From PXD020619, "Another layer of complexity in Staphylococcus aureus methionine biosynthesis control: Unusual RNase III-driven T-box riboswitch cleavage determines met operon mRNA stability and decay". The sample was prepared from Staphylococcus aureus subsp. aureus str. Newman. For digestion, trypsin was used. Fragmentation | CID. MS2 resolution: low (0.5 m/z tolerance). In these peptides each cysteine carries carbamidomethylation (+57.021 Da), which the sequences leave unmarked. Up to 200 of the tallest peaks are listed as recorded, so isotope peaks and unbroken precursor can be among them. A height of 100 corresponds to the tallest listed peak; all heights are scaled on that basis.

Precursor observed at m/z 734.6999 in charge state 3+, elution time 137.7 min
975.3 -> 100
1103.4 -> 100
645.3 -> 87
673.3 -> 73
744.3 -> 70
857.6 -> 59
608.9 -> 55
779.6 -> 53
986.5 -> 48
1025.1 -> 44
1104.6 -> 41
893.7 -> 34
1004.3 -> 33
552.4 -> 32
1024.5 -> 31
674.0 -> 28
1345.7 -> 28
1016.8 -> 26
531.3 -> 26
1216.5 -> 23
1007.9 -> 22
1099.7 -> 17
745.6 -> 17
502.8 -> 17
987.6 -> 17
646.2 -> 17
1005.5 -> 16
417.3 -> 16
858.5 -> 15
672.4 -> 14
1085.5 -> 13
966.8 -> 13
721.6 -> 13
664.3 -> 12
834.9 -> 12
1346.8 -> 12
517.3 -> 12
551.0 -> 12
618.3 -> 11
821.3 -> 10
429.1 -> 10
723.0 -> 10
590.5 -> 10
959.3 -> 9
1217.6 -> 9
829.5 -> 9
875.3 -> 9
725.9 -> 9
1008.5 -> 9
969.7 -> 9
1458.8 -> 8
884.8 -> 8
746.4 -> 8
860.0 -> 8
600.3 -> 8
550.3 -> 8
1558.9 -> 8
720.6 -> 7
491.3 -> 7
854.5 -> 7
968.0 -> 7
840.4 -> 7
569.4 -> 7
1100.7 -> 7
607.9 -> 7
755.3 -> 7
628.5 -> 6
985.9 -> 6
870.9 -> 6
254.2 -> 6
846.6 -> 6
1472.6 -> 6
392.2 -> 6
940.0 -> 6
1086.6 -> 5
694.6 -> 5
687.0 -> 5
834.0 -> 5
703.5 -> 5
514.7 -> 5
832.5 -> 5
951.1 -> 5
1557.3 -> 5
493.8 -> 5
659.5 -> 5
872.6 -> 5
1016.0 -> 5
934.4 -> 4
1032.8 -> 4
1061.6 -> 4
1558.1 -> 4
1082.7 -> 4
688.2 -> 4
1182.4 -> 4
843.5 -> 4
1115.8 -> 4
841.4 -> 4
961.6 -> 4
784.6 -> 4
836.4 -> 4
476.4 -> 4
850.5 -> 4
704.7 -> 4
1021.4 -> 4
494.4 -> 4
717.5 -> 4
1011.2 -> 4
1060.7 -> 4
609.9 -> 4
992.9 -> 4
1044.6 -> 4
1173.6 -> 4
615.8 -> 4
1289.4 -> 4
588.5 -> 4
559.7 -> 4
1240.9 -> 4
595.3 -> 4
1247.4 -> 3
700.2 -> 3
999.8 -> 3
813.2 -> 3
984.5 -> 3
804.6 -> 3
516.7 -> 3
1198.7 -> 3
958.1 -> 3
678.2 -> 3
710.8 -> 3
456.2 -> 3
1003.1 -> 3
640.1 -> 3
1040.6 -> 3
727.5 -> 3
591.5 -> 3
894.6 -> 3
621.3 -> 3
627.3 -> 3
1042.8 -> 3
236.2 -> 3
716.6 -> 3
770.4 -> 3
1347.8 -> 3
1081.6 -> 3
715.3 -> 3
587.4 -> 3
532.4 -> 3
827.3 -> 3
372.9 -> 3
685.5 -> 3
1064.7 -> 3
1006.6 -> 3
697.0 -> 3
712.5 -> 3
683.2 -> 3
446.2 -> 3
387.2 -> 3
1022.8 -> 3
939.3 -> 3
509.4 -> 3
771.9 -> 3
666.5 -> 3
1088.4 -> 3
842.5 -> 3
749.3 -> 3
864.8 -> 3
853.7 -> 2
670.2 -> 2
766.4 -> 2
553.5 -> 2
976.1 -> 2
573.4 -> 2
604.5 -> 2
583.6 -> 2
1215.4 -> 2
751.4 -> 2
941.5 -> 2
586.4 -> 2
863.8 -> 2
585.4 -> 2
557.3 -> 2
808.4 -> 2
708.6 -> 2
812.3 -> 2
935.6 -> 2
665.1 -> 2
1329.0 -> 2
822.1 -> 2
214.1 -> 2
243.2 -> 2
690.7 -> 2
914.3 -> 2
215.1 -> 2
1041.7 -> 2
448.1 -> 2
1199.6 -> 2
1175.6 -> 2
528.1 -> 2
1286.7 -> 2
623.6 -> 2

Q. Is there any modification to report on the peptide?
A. Yes, this peptide carries a heavy SILAC label on K19.

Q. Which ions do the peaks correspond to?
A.
y2 254.2
y3 417.3
b4 446.2
b9^2 502.8
b5 517.3
y4 531.3
y4 M+1 532.4
b10^2 552.4
b11^2 608.9
b6 618.3
y5 645.3
y5 M+1 646.2
y11^2 or b12-18^2 664.3
b12^2 673.3
y6 744.3
b14^2 779.6
y7 857.6
y7 M+1 858.5
b8 875.3
b16^2 893.7
y16^2 959.3
b17^2 975.3
y8 986.5
y8 M+1 987.6
b9 1004.3
b9 M+1 1005.5
y17^2 1016.8
b18^2 1024.5
b10-18 1085.5
b10-18 M+1 1086.6
y9 1099.7
y9 M+1 1100.7
b10 1103.4
b10 M+1 1104.6
b11 1216.5
b11 M+1 1217.6
b12 1345.7
b12 M+1 1346.8
b13 1458.8

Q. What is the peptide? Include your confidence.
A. AVDCATQEEVIELVNNYVK[Label:13C(6)15N(2)] (confidence 0.99)

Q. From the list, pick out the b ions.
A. b4, b5, b6, b8, b9, b10, b11, b12, b13, b14, b16, b17 and b18.

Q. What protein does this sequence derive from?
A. Phosphoenolpyruvate-protein phosphotransferase (ptsI, P51183), residues 554 to 572; it is shared, with other genes numbering 1.

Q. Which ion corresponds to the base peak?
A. For m/z 975.3, the assignment is b17^2: the first 17 residues (AVDCATQEEVIELVNNY), charge 2+.

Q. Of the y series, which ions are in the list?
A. y2, y3, y4, y5, y6, y7, y8, y9, y16 and y17.